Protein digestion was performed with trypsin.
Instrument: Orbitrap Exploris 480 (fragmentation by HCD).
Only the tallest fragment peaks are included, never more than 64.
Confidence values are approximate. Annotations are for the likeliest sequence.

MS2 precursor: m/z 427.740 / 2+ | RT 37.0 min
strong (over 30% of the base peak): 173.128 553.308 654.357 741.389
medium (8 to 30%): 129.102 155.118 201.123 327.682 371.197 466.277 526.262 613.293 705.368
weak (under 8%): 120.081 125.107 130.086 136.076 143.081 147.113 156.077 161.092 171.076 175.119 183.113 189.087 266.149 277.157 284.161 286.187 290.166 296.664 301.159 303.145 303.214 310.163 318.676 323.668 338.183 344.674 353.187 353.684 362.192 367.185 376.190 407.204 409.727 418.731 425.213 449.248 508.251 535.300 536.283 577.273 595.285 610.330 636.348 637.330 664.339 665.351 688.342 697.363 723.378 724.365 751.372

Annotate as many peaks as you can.
y6 (741.389), y5 (654.357), y4 (553.308), a2 (173.128), y6^2+ (371.197), b2 (201.123), y5^2+ (327.682), y3 (466.277), y1-18 (129.102), y5-18^2+ (318.676), y6-18 (723.378), ST-28 internal (161.092), Imm-Y (136.076), y6-17 (724.365), y5-17 (637.330), ST internal (189.087), b2-18 (183.113), y1 (147.113), y4^2+ (277.157), y5-18 (636.348), TSYR internal (508.251), ST-18 internal (171.076), y1-17 (130.086), y6-18^2+ (362.192), y4-17 (536.283), precursor-18^2+ (418.731), y2 (303.214), b3-18 (284.161), y2-17 (286.187), y3-17 (449.248), y4-18 (535.300), SYR internal (407.204)

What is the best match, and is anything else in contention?
1. LSTSYRK (99%)

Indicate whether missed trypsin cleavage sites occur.
1, on the C-terminal side of R6.

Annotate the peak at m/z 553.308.
You are looking at y4 at m/z 553.308, which corresponds to the last 4 residues (SYRK), charge 1+.